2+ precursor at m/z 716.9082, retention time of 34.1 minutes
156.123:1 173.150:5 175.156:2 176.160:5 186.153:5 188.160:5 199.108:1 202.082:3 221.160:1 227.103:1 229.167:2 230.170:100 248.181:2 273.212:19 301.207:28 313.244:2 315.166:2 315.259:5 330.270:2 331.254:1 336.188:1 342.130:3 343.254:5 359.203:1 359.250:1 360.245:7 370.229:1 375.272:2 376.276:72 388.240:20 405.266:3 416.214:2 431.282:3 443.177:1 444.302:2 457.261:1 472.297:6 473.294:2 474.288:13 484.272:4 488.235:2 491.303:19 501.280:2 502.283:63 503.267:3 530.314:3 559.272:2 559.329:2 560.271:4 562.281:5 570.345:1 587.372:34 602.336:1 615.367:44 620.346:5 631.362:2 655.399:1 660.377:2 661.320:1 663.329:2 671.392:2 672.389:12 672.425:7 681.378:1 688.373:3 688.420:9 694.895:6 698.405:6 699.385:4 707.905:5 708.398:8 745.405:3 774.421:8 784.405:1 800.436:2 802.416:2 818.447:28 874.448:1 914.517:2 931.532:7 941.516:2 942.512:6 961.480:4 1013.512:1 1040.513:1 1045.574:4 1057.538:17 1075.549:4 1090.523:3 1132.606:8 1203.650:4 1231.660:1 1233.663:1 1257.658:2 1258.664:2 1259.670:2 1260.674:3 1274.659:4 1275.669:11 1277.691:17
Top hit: (tmt)-ASNITPEDK(tmt)
Match confidence: near certain
Modified residues: a TMT 6/10/11-plex tag on the N-terminus and a TMT 6/10/11-plex tag on K9
Elemental formula: C56[13C]8H107N13[15N]2O21
Calculated monoisotopic mass: 1431.7975 Da
Mass error: +3.0 ppm
Explained intensity: 72%
Species: Drosophila melanogaster
Neutral mass: 1431.802 Da
Order taken from the database: none
Labelled peaks:
199.108 → TP internal
202.082 → SN internal
227.103 → PE internal
230.170 → whole tag
273.212 → a1+
301.207 → b1+
315.166 → SNI internal
342.130 → PED internal
359.203 → y4++
359.250 → y1-NH3+
360.245 → a2+
370.229 → b2-H2O+
376.276 → y1+
388.240 → b2+
416.214 → SNIT internal
443.177 → TPED internal
457.261 → y6-H2O++
473.294 → y2-H2O+
474.288 → a3+
484.272 → b3-H2O+
491.303 → y2+
502.283 → b3+
587.372 → a4+
602.336 → y3-H2O+
615.367 → b4+
620.346 → y3+
698.405 → b5-H2O+
699.385 → b5-NH3+
707.905 → p-H2O++
708.398 → p-NH3++
800.436 → y5-H2O+
818.447 → y5+
914.517 → a7+
931.532 → y6+
942.512 → b7+
1040.513 → b8-NH3+
1045.574 → y7+
1057.538 → b8+
1132.606 → y8+

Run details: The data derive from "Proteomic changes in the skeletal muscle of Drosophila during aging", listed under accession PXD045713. This one is from Drosophila melanogaster. Sample conditions: run type: fraction series; strain: w1118; material: thorax (skeletal muscle), male; mixed conditions: age 1 week and 8 weeks; fraction: 8. Enzyme: trypsin. The measurements used Orbitrap Fusion as the mass spectrometer and HCD for fragmentation.